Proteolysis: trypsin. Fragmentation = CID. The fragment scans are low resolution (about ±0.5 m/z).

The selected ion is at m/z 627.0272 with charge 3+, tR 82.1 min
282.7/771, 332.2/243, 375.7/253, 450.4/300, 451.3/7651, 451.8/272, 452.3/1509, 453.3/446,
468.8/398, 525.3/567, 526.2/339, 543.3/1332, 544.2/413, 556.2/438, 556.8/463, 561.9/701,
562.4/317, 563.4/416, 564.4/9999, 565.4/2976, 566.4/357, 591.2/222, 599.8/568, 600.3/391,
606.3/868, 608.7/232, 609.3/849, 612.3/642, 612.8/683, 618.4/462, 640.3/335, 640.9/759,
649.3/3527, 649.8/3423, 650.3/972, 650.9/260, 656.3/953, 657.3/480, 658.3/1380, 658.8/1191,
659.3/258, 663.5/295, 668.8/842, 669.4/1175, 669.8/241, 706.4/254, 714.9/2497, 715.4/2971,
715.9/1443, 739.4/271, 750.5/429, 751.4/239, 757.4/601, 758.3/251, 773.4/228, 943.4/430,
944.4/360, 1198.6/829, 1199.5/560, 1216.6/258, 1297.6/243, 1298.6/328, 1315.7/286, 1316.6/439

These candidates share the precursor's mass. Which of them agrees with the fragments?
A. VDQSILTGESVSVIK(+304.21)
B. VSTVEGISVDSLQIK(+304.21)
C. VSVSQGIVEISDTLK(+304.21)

Candidate A. Matches (b and y ions) = 17 for A, 5 for B and 4 for C.

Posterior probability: 99%
Peaks accounted for:
- y1, 451.3
- y2, 564.4
- y2^2+, 282.7
- y3, 663.5
- y3^2+, 332.2
- y4, 750.5
- y4^2+, 375.7
- y6^2+, 468.8
- y8^2+, 561.9
- y9^2+, 612.3
- y10^2+, 669.4
- b5, 543.3
- b6, 656.3
- b7, 757.4
- b9, 943.4
- b12, 1216.6
- b12^2+, 609.3
- b13, 1315.7
- b13^2+, 658.3
- b14^2+, 715.4
- b5-H2O, 525.3
- b7-H2O, 739.4
- b11-H2O^2+, 556.2
- b12-H2O, 1198.6
- b12-H2O^2+, 599.8
- b13-NH3, 1298.6
- b13-H2O^2+, 649.3
- b5 isotope, 544.2
- b6 isotope, 657.3
- y4 isotope, 751.4
- b7 isotope, 758.3